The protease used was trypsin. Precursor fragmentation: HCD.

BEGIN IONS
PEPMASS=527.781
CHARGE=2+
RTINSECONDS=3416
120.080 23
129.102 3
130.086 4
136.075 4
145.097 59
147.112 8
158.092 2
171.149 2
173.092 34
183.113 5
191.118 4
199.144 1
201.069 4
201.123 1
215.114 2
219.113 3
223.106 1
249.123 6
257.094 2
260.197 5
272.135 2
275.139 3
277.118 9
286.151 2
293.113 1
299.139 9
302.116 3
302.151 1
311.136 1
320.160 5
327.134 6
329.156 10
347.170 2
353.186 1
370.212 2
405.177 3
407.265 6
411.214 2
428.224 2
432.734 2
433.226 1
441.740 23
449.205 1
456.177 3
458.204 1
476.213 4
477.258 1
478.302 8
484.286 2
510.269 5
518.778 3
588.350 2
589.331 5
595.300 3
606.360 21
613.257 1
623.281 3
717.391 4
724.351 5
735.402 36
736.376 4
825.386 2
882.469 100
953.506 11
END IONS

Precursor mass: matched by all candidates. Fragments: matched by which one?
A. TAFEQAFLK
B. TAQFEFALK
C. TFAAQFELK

Answer: A (TAFEQAFLK).

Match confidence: 99%
Assigned peaks:
- Imm-F, 120.080
- y1-H2O, 129.102
- y1-NH3, 130.086
- a2, 145.097
- y1, 147.112
- b2, 173.092
- internal AF-CO, 191.118
- internal AF, 219.113
- internal FE-CO, 249.123
- y2, 260.197
- internal FE, 277.118
- b3-H2O, 302.151
- b3, 320.160
- internal QAF, 347.170
- internal FEQ, 405.177
- y3, 407.265
- y7-H2O^2+, 432.734
- y7-NH3^2+, 433.226
- y7^2+, 441.740
- b4, 449.205
- internal AFEQ, 476.213
- y8^2+, 477.258
- y4, 478.302
- precursor-H2O^2+, 518.778
- y5-NH3, 589.331
- y5, 606.360
- y6-H2O, 717.391
- y6, 735.402
- y7, 882.469
- y8, 953.506